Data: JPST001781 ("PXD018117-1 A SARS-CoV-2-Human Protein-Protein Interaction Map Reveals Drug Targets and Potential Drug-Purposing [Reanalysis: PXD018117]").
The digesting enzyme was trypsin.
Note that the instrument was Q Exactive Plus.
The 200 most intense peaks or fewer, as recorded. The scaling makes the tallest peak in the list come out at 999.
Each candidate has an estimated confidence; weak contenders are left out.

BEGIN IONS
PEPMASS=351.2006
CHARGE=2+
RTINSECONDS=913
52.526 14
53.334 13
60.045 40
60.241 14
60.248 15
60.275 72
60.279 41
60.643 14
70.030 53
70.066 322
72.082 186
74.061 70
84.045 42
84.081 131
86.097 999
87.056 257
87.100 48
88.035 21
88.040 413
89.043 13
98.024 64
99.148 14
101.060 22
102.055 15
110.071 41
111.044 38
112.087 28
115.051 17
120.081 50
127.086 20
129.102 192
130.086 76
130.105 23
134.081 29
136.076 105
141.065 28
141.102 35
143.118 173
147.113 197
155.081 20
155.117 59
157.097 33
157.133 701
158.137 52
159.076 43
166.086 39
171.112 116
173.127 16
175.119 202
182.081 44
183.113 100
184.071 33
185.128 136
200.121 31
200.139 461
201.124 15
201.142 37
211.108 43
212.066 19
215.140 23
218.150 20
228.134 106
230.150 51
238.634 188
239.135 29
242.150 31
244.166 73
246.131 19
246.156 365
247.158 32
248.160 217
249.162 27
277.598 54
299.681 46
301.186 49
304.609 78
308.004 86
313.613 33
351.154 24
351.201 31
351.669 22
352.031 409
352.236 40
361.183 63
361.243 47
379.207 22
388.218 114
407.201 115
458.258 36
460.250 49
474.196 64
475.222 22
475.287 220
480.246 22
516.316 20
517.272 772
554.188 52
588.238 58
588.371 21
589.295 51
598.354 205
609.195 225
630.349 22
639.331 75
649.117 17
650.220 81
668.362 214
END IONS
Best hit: ALGVDAR
Est. probability: 99%
Other contenders: n/a
Modifications: none | Chemical formula: C29H52N10O10 | Calculated monoisotopic mass: 700.3868 Da | Explained intensity: 38% | Cleavages seen: 5 of 6 | Precursor neutral mass: 700.387 Da | Order not shown by the fragments: A1-L2
Interpreted peaks:
175.119	y1
246.156	y2
361.183	y3
460.250	y4
517.272	y5
185.128	b2
242.150	b3
157.133	a2
351.201	p++
72.082	imm. V
86.097	imm. L/I
88.040	imm. D
112.087	imm. R-NH3
87.100	imm. L/I M+1
89.043	imm. D M+1
158.137	a2 M+1
247.158	y2 M+1